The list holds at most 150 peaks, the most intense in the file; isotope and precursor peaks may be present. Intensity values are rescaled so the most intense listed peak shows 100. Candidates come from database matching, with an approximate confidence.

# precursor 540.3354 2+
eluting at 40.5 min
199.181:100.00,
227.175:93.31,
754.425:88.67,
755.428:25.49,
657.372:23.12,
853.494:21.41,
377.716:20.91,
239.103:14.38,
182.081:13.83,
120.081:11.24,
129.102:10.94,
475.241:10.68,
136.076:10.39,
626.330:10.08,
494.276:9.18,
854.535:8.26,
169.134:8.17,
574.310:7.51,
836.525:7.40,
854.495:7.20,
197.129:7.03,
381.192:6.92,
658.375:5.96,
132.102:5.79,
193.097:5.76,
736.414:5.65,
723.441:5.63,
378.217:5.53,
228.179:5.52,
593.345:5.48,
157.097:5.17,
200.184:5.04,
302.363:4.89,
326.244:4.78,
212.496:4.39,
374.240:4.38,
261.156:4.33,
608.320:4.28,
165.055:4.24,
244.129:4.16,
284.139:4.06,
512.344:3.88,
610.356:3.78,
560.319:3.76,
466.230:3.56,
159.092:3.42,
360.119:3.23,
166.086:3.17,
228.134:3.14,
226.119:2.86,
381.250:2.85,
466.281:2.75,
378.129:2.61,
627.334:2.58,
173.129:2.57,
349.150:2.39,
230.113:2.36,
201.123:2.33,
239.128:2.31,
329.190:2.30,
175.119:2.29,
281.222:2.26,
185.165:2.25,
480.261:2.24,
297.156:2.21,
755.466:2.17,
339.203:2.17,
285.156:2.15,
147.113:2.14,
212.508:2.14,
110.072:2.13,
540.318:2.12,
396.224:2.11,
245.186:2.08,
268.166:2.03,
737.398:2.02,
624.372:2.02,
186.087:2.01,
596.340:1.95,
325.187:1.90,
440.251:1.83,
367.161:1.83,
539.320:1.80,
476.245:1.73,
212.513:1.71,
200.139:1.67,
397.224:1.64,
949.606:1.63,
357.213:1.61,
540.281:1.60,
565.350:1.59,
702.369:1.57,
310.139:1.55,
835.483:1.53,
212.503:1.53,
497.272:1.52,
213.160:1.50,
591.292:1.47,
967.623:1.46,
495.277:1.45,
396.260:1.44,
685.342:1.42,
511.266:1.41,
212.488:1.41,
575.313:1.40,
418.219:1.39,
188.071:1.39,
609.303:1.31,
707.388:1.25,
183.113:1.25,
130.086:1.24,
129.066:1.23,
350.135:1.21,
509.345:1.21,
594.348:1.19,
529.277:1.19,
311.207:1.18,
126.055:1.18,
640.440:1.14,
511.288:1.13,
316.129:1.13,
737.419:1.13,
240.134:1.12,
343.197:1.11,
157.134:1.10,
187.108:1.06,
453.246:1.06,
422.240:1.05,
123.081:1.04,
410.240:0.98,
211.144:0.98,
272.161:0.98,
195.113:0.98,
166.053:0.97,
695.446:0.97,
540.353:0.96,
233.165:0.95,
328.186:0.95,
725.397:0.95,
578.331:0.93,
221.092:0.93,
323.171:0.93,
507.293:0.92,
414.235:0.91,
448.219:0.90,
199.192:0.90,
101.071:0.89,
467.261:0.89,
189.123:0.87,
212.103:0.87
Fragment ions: y1-H2O (129.102); y1-NH3 (130.086); y1 (147.113); Imm-W (159.092); VP-CO internal (169.134); IV-CO internal (185.165); PP internal (195.113); VP internal (197.129); a2 (199.181); IN-CO internal (200.139); a2 13C (200.184); IV internal (213.160); b2 (227.175); IN internal (228.134); b2 13C (228.179); y2-NH3 (244.129); y2 (261.156); PW internal (284.139); b3 (326.244); y5++ (329.190); y3-NH3 (357.213); y3 (374.240); y6++ (377.716); y6++ 13C (378.217); PPW internal (381.192); PWI internal (397.224); VPPW internal (480.261); PPWI internal (494.276); PPWI internal 13C (495.277); PWIN internal (511.266); y4 (560.319); PPWIN internal (608.320); y5 (657.372); y5 13C (658.375); y6-NH3 (737.398); y6 (754.425); y6 13C (755.428); y7 (853.494); y7 13C (854.495)
Potential peptides:
  LIVPPWINK - 99%
Mods: none
Chemical formula: C54H86N12O11
Matched intensity: 63%
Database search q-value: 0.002
Residues the ladder does not order: none

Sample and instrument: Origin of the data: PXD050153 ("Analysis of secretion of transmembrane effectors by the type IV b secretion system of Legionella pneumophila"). Taxonomy: Legionella pneumophila. Cleaved with trypsin. The fragmentation method was HCD, and the measurements were made on Q Exactive.